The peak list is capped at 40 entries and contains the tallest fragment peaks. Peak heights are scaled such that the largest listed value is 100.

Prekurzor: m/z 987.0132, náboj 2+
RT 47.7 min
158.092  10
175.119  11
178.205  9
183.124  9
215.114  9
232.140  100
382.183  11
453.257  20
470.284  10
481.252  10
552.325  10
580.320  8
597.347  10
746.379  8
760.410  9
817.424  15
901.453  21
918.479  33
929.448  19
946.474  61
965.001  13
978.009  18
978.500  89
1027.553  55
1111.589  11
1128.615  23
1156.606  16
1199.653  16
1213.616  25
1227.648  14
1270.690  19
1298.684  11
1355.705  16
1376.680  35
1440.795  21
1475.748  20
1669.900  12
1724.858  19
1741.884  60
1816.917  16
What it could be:
1. RAGNVVYGEPIAAGLGTDGR: 99%
Modifications: none
Monoisotopic mass: 1972.0126 Da
Precursor mass error: -0.4 ppm
Matched intensity: 85%
From protein: Dihydropyrimidinase (Dpys, Q9EQF5)
Taxon: Mus musculus
Precursor neutral mass: 1972.012 Da
Annotated peaks:
mz,ion
158.092,y1-17
175.119,y1
215.114,y2-17
232.140,y2
382.183,b4-17
481.252,b5-17
580.320,b6-17
597.347,b6
746.379,y8
760.410,b7
817.424,b8
918.479,a9
929.448,b9-17
946.474,b9
978.009,p-18(2+)
978.500,p-17(2+)
1027.553,y11
1128.615,a11
1156.606,b11
1199.653,a12
1213.616,y13
1227.648,b12
1270.690,a13
1298.684,b13
1355.705,b14
1376.680,y14
1475.748,y15
1724.858,b18-17
1741.884,b18
1816.917,y19

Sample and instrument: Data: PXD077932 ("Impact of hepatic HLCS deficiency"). Sample species: Mus musculus. Proteins were cut into peptides with trypsin. Note that the data were acquired on Orbitrap Fusion Lumos with HCD fragmentation.